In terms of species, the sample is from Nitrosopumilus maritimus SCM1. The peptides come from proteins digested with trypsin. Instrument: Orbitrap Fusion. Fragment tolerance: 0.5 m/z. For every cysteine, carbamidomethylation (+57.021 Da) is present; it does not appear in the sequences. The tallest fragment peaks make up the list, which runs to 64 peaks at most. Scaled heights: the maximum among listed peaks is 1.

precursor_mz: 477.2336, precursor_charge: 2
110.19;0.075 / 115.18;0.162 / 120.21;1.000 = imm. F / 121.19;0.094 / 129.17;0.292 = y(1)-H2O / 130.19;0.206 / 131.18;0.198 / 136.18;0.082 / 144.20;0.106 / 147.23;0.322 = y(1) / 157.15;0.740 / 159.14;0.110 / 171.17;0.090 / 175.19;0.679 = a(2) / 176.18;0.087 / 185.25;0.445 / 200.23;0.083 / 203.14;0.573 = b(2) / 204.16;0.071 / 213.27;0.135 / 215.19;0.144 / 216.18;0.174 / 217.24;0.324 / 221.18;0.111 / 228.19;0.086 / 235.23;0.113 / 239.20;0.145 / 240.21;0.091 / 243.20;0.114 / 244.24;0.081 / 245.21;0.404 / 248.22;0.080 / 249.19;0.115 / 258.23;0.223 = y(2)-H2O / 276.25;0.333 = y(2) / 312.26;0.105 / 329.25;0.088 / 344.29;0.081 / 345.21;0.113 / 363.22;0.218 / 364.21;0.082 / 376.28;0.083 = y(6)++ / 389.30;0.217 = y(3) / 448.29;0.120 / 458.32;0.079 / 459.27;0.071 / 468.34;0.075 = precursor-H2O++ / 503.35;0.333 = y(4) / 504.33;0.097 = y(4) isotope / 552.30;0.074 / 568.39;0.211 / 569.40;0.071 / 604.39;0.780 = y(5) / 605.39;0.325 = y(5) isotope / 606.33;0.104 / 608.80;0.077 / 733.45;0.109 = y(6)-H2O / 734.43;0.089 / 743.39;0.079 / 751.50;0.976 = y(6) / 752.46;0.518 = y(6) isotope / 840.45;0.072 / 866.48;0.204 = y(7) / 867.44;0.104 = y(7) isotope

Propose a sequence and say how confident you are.
SDFTNIEK
Match confidence: 99%

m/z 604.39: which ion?
m/z 604.39 is y(5): the last 5 residues (TNIEK), charge 1+.

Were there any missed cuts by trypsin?
The peptide contains none.